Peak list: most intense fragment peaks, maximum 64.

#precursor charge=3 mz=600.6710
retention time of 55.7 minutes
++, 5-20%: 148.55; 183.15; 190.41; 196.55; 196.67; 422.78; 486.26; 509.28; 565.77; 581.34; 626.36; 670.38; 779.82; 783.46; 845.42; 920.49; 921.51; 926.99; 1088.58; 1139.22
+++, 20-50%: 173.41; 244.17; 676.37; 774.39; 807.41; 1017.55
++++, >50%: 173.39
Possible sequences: {"LDASVLLAPIMGFIDPK": "90%"}
Elemental formula: C84H138N18O23S
Theoretical neutral mass: 1798.9903 Da
Share of listed intensity explained: 42%
Bond coverage: 7 of 16
From protein: Trehalase (FEAC_05640, A0A0D8FX71)
Protein's organism: Ferrimicrobium acidiphilum
Residues the ladder does not order: L1-V5, G12-D15, P16-K17
Labelled peaks: 244.17 -> y2 | 676.37 -> y6 | 807.41 -> y7 | 920.49 -> y8 | 1017.55 -> y9 | 509.28 -> y9++ | 1088.58 -> y10 | 486.26 -> b5 | 783.46 -> b8 | 581.34 -> b6-H2O

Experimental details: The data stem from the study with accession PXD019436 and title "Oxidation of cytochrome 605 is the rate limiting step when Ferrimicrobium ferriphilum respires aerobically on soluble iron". The sample material stems from Ferrimicrobium acidiphilum DSM 19497. Experimental condition: run type: fraction series; strain: DSM 19497; material: cells; fraction: basic reverse phase fraction 09. Digestion of the proteins employed trypsin. Fragmentation was carried out by HCD, with Orbitrap Fusion as the instrument.